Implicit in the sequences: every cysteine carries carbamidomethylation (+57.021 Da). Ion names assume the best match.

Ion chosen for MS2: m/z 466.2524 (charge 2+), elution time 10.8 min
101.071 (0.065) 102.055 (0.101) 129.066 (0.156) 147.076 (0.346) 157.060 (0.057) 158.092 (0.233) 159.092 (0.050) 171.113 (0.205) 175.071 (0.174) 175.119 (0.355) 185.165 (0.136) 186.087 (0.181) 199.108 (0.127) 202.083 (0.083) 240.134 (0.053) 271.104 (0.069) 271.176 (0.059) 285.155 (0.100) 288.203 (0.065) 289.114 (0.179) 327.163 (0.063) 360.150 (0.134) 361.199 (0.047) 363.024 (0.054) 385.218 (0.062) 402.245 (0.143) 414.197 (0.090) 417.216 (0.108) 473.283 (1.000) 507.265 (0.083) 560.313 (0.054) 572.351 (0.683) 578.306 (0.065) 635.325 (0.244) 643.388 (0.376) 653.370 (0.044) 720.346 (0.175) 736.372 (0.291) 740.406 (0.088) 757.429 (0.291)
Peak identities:
- 175.119: y1
- 288.203: y2
- 402.245: y3
- 473.283: y4
- 572.351: y5
- 643.388: y6
- 757.429: y7
- 175.071: b2
- 289.114: b3
- 360.150: b4
- 158.092: y1-NH3
- 271.176: y2-NH3
- 385.218: y3-NH3
- 740.406: y7-NH3
- 157.060: b2-H2O
- 271.104: b3-H2O
- 147.076: a2
- 171.113: internal-AV
- 186.087: internal-NA
- 202.083: internal-SN
- 285.155: internal-NAV
Proposed sequence: SSNAVANLR
Estimated probability: 0.99
Could also be: none
Mods: none
Chemical formula: C37H66N14O14
Theoretical neutral mass: 930.4883 Da
Matched intensity: 71%
Backbone bonds with an ion: 7 of 8
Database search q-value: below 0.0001
Protein: Uncharacterized protein (CHLRE_02g090050v5, A0A2K3E167)
Species: Chlamydomonas reinhardtii
Neutral mass: 930.490 Da
Order not fixed by the main ion series: none

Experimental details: Species sampled: Chlamydomonas reinhardtii. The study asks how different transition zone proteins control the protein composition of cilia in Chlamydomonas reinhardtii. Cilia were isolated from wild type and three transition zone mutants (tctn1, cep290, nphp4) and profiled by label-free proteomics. The sample: strain: 21gr (CC-1690, mt+); genotype: wild type; material: cilia. The protein sample was treated with trypsin for digestion. Fragmentation was carried out by HCD, with Q Exactive HF as the instrument.